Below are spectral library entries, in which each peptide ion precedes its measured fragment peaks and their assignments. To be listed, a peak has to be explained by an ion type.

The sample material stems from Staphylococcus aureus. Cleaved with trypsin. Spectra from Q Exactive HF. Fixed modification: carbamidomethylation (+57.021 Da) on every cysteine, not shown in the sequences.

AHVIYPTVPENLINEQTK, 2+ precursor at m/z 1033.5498
181.097[2] internal PT-18;181.108[8] a2
185.165[1] internal VI-28;199.108[2] internal PT
209.103[78] b2;209.139[2] internal HV-28
213.160[2] internal VI;227.102[2] internal PE
228.134[1] internal NL;237.134[4] internal HV
244.093[1] internal EN;248.160[2] y2
280.165[2] internal PTV-18;280.177[2] a3
290.161[5] b3-18;298.176[1] internal PTV
308.172[100] b3;341.145[8] internal PEN
341.218[1] internal NLI;350.218[2] internal HVI
358.207[1] y3-18;359.192[2] y3-17
376.219[2] y3;393.260[7] a4
421.255[28] b4;454.229[11] internal PENL
487.251[2] y4-18;505.261[3] y4
513.282[2] internal HVIY;556.323[8] a5
567.313[7] internal PENLI;584.318[12] b5
602.277[2] y5-17;619.304[15] y5
681.357[4] internal PENLIN;732.388[7] y6
782.413[1] b7;845.472[3] y7
863.478[1] b8-18;881.487[2] b8
942.493[1] y8-17;959.515[5] y8
1167.600[2] y10-18;1168.588[5] y10-17
1185.611[26] y10;1284.679[3] y11
1385.725[2] y12;1464.766[2] y13-18
1465.760[3] y13-17;1482.778[18] y13
1628.820[1] y14-17;1645.842[5] y14
1758.926[2] y15
Estimated confidence: secure

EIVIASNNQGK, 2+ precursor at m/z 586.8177
84.045[6] E-18 immonium;84.081[19] K-17 immonium
86.097[63] L/I immonium;87.056[8] N immonium
101.072[3] Q immonium;102.055[6] a1
129.103[25] y1-18;130.087[6] y1-17
147.113[11] y1;157.134[4] internal IA-28
158.092[5] internal QG-28;185.129[5] internal IA
185.165[27] internal IV-28;186.088[11] internal QG
186.124[4] y2-18;202.082[4] internal SN
204.135[14] y2;213.160[11] internal IV
215.139[100] a2;225.124[11] b2-18
229.094[3] internal NN;243.109[3] internal NQ
243.134[59] b2;314.182[4] y3-18
315.166[10] y3-17;316.125[3] internal SNN
324.192[12] b3-18;332.193[8] y3
342.202[15] b3;387.162[5] internal ASNN
429.209[5] y4-17;437.275[2] b4-18
444.183[3] internal SNNQ;446.236[10] y4
543.251[3] y5-17;560.277[7] y5
630.285[5] y6-17;647.311[26] y6
700.339[3] y7-18;701.323[8] y7-17
718.348[46] y7;814.409[3] y8-17
831.432[20] y8;930.500[8] y9
Estimated confidence: secure

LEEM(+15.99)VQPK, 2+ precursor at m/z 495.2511
70.066[32] P immonium;72.081[13] V immonium
84.045[4] E-18 immonium;84.081[61] K-17 immonium
86.097[37] L/I immonium;101.072[2] Q immonium
101.108[3] K immonium;102.055[5] E immonium
129.103[100] y1-18;130.087[8] y1-17
147.113[10] y1;215.139[13] a2
226.155[3] y2-18;243.134[5] b2
244.166[13] y2;354.214[3] y3-18
355.197[4] y3-17;372.223[2] y3
375.169[2] internal M(+15.99)VQ;471.294[1] y4
683.371[2] y6-64;747.371[2] y6
Estimated confidence: secure

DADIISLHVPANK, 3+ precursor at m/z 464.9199
110.072[100] H immonium;129.102[43] y1-18
130.086[22] y1-17;147.113[30] y1
159.077[70] a2;187.072[29] b2
244.130[4] y2-17;261.156[17] y2
283.140[7] internal PAN;302.099[11] b3
320.172[15] internal SLH-18;332.193[6] y3
333.189[6] y6^2;334.188[8] internal HVP
338.182[33] internal SLH;412.220[4] y4-17
429.246[51] y4;437.251[9] internal SLHV
451.268[7] internal ISLH;528.317[9] y5
865.492[4] y8
Estimated confidence: secure

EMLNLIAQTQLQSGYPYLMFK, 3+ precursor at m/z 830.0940
233.095[38] a2;261.090[48] b2
277.155[14] y2-17;294.181[46] y2
356.163[18] b3-18;425.221[34] y3
470.206[22] b4-18;488.215[17] b4
538.304[27] y4;583.293[46] b5-18
601.301[39] b5;798.422[100] y6
1018.502[22] y8;1019.508[25] y8 iso1
1105.540[39] y9;1216.575[22] y10-17
1346.670[14] y11;1347.678[14] y11 iso1
Estimated confidence: secure